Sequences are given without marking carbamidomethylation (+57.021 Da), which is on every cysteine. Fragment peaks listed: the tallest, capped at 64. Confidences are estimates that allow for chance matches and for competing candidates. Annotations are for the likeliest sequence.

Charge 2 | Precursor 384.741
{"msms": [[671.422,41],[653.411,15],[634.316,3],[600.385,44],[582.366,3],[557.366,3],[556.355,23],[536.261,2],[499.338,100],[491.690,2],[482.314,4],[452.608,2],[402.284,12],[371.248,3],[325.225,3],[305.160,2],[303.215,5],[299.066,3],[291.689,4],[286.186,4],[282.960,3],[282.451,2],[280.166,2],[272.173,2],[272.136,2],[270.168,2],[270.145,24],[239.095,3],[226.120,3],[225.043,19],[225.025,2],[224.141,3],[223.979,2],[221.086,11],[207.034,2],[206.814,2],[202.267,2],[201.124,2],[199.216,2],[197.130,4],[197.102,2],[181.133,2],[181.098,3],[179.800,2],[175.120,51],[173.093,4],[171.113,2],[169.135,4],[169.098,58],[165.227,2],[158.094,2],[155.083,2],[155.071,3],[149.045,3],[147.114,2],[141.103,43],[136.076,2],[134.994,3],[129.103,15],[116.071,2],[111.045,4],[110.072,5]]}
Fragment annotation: y1 +R at 175.12 | y2 +K at 303.22 | y3 +V at 402.28 | y4 +P at 499.34 | y5 +T at 600.39 | y6 +A at 671.42 | b2 +PA at 169.10 | b3 +T at 270.15 | y1-NH3 at 158.09 | y2-NH3 at 286.19 | y4-NH3 at 482.31 | y5-H2O 2+ at 291.69 | y6-H2O at 653.41 | a2 at 141.10 | int. AT-H2O at 155.08 | int. PV-CO at 169.14 | int. AT at 173.09 | int. PV at 197.13 | int. PVK at 325.23
Rank 1: PATPVKR (0.99)
Calculated monoisotopic mass: 767.4654 Da | Matched intensity: 72% | Bond coverage: 6 of 6 | Protein: RELT-like protein 1 (RELL1, Q8IUW5) | Protein's organism: Homo sapiens | Measured neutral mass: 767.467 Da | Residues the ladder does not order: none

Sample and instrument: This sample is of Homo sapiens origin. Fragmentation method: HCD.